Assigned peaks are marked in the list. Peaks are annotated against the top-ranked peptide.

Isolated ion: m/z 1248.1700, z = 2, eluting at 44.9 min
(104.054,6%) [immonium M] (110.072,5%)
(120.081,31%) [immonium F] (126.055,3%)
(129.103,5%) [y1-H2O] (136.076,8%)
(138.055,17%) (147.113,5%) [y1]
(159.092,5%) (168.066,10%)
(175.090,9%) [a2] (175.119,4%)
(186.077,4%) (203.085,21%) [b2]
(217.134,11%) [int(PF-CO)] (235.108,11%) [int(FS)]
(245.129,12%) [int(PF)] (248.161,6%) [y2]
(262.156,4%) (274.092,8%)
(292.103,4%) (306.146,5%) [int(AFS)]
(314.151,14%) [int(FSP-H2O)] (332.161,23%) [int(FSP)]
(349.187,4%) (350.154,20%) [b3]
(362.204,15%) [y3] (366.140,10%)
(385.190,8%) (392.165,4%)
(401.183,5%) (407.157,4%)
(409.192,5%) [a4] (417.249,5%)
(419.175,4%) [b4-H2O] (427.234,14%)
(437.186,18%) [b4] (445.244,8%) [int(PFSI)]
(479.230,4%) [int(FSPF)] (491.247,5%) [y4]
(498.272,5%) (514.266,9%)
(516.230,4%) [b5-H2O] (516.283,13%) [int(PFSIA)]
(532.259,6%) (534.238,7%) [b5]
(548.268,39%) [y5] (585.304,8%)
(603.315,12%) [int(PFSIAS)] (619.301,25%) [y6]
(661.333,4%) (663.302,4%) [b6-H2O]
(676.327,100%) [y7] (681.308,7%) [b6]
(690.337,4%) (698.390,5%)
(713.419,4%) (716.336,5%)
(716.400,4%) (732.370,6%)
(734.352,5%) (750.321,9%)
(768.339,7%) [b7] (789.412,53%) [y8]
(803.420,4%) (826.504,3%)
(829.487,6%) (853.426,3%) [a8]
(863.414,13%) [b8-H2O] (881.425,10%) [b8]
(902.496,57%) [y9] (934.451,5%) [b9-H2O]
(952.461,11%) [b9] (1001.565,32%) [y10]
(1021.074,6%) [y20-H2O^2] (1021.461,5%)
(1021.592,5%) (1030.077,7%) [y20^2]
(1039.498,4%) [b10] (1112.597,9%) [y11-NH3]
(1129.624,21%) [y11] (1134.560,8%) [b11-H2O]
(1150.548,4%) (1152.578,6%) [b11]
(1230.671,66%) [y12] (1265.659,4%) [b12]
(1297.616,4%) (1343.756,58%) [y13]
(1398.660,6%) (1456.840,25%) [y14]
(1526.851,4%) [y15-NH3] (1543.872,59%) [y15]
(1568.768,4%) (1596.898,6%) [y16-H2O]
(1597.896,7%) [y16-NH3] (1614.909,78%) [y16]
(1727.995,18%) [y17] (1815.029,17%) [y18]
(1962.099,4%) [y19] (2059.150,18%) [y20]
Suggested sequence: MAFSPFSIASLLTQVLLGAGENTK 0.99
Modified residues: none; Theoretical neutral mass: 2494.3141 Da; Error: +4.5 ppm; Share of listed intensity explained: 82%; Bond coverage: 22 of 23; Protein: Plasma protease C1 inhibitor (SERPING1, P05155); Protein positions: 167-190; Species: Homo sapiens; Observed mass: 2494.325 Da; Residues the ladder does not order: M1-A2

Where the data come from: The sample analysed here came from Homo sapiens. The sample: material: blood plasma. Note that fragmentation was by HCD.